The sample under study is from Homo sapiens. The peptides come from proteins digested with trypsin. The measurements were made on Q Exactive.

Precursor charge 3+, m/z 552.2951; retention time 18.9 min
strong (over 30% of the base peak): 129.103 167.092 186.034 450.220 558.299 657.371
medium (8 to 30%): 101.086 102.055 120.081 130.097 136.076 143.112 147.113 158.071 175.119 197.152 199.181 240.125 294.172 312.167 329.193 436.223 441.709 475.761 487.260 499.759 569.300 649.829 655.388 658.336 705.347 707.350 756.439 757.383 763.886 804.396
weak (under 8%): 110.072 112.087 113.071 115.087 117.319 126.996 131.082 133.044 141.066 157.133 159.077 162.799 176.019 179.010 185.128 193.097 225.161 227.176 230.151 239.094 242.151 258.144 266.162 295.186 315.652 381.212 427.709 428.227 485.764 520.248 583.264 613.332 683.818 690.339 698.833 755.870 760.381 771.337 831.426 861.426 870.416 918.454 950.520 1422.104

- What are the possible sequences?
  KLDYGQH[Carbamidomethyl]VVAGTPGR
P(correct): 90%
Other contenders: nothing close

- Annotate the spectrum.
  657.371 y7; 558.299 y6; 450.220 b7++; 175.119 y1; 756.439 y8; 707.350 y13++; 487.260 y5; 136.076 imm Y; 312.167 y3-NH3; 649.829 y12++; 329.193 y3; 763.886 y14++; 441.709 b7-NH3++; 475.761 y9++; 705.347 b6; 499.759 b8++; 110.072 imm H; 613.332 b11++; 950.520 y9; 698.833 y13-NH3++; 225.161 b2-NH3; 112.087 imm R-NH3

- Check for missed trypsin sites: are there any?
  1; cleavage was missed after K1.

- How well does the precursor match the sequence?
  The calculated m/z equals 552.2935; accordingly, the error equals +2.9 ppm.

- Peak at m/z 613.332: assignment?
  At m/z 613.332 the ion is b11++, which denotes the first 11 residues (KLDYGQHVVAG), charge 2+.